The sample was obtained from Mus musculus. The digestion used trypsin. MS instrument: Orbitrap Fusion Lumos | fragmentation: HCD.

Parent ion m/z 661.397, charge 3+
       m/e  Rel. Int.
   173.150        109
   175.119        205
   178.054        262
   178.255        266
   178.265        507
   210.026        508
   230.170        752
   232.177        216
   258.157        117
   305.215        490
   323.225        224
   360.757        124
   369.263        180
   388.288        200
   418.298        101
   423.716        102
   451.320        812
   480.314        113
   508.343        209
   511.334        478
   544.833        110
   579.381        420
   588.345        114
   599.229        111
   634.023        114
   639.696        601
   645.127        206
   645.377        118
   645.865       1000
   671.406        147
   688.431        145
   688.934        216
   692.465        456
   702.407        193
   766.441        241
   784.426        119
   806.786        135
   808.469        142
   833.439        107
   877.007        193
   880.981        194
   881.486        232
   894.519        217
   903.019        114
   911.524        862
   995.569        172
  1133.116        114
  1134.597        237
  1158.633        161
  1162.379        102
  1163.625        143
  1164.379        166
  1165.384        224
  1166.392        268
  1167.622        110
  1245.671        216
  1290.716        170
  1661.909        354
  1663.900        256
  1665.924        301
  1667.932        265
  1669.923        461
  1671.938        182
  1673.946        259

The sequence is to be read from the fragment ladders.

Charge 3+ and m/z 661.397 put the neutral mass of the precursor at 1981.169 Da.

y ions in order from the C-terminus, measured from water plus a proton (19.018):
y1 451.320: +432.302 = K(+304.21)
y2 579.381: +128.061 = Q
y3 692.465: +113.084 = L/I
y5 894.519: +202.054 = a gap, perhaps D + S
y6 995.569: +101.050 = T
y7 1158.633: +163.064 = Y
y8 1245.671: +87.038 = S
What remains between the final y ion and the whole peptide (MH+)? 736.51 = K(+304.21) with the terminal +304.21

The steps fix [TMTpro]-K[TMTpro]SYT<gap 202.054>LQK[TMTpro], where a mass stands for residues that they leave open. L = Leu or Ile.

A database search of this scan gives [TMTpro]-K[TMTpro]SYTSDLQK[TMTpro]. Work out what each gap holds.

202.054 = SD (calculated 202.059)
Total: 1981.167 Da calculated, 1981.169 Da from the precursor.

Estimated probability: 0.99
Assigned peaks: {"b6^2": 645.865, "y1": 451.320, "intact tag": 305.215, "y3": 692.465, "y2": 579.381, "b8^2": 766.441, "y5": 894.519, "y8": 1245.671, "b7^2": 702.407, "b1^2": 369.263, "y6": 995.569, "b6": 1290.716, "y7": 1158.633, "b5^2": 588.345, "b4^2": 544.833}